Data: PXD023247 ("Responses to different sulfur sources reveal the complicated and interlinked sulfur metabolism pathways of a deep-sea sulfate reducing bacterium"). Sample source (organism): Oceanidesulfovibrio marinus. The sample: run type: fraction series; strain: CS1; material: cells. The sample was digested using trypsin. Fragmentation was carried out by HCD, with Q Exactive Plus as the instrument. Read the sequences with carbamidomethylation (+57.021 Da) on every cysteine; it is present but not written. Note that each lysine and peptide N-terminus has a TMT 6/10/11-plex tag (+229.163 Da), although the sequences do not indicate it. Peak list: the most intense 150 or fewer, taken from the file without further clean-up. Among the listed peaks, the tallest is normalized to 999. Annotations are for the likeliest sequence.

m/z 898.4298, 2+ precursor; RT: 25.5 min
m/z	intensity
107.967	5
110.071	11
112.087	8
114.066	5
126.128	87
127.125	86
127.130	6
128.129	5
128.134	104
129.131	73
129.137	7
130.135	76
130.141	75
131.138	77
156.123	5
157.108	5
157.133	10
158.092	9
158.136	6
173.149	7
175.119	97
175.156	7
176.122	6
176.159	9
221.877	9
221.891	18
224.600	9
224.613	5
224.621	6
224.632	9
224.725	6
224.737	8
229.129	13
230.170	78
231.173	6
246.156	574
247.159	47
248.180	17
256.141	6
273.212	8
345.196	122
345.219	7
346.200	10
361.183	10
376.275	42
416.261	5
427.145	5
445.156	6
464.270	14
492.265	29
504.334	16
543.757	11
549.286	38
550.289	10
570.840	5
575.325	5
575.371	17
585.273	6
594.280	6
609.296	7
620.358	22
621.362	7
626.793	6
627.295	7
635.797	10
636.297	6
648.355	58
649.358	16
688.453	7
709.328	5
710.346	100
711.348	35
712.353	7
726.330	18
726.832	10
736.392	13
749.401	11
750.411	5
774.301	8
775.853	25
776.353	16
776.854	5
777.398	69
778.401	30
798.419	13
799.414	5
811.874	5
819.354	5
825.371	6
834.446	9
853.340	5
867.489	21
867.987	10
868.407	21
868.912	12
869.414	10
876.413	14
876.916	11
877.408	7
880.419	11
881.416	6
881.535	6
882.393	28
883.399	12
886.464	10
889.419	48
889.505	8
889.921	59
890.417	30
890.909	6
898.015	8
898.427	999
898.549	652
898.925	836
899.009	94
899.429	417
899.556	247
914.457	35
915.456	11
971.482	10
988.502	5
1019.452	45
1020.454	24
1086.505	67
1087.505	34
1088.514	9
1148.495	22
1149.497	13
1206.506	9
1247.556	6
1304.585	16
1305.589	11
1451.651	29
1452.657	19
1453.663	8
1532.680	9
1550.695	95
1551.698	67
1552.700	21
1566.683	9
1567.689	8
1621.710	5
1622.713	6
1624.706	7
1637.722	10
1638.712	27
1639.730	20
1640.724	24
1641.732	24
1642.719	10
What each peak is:
mz,ion
175.119,y(1) +R
246.156,y(2) +A
361.183,y(3) +D
609.296,y(5) +TF
710.346,y(6) +T
825.371,y(7) +D
882.393,y(8) +G
1019.452,y(9) +H
1148.495,y(10) +E
1247.556,y(11) +V
1304.585,y(12) +G
1451.651,y(13) +F
726.330,y(13)++
345.196,b(1) +D
492.265,b(2) +F
549.286,b(3) +G
648.355,b(4) +V
777.398,b(5) +E
914.457,b(6) +H
971.482,b(7) +G
1086.505,b(8) +D
543.757,b(8)++
594.280,b(9)++ +T
1550.695,b(12) +TFD
775.853,b(12)++
157.108,y(1)-H2O
158.092,y(1)-NH3
229.129,y(2)-NH3
585.273,b(9)-H2O++
635.797,b(10)-H2O++
709.328,b(11)-H2O++
1532.680,b(12)-H2O
464.270,a(2)
620.358,a(4)
749.401,a(5)
886.464,a(6)
889.419,prec-H2O++
898.427,prec++
110.071,immonium H
112.087,immonium R-NH3
230.170,intact tag
126.128,reporter
127.125,reporter
127.130,reporter
128.129,reporter
128.134,reporter
129.131,reporter
129.137,reporter
130.135,reporter
130.141,reporter
131.138,reporter
176.122,y(1) iso1
231.173,intact tag iso1
247.159,y(2) iso1
346.200,b(1) iso1
550.289,b(3) iso1
621.362,a(4) iso1
636.297,b(10)-H2O++ iso1
649.358,b(4) iso1
711.348,y(6) iso1
712.353,y(6) iso2
726.832,y(13)++ iso1
750.411,a(5) iso1
776.353,b(12)++ iso1
776.854,b(12)++ iso2
778.401,b(5) iso1
883.399,y(8) iso1
889.921,prec-H2O++ iso1
890.417,prec-H2O++ iso2
898.925,prec++ iso1
899.429,prec++ iso2
915.456,b(6) iso1
1020.454,y(9) iso1
1087.505,b(8) iso1
1088.514,b(8) iso2
1149.497,y(10) iso1
1305.589,y(12) iso1
1452.657,y(13) iso1
1453.663,y(13) iso2
1551.698,b(12) iso1
1552.700,b(12) iso2
Match: DFGVEHGDTTFDAR, probability 0.99
Modified residues: only the fixed ones | Molecular formula: C75[13C]4H115N20[15N]O27 | Calculated monoisotopic mass: 1794.8376 Da | Explained intensity: 76% | Cleavages seen: 12 of 13 | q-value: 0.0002 | Source protein: Phosphate uptake regulator PhoU (DQK91_12530, A0A6P1ZI39) | Organism: Oceanidesulfovibrio marinus | Order taken from the database: T10-F11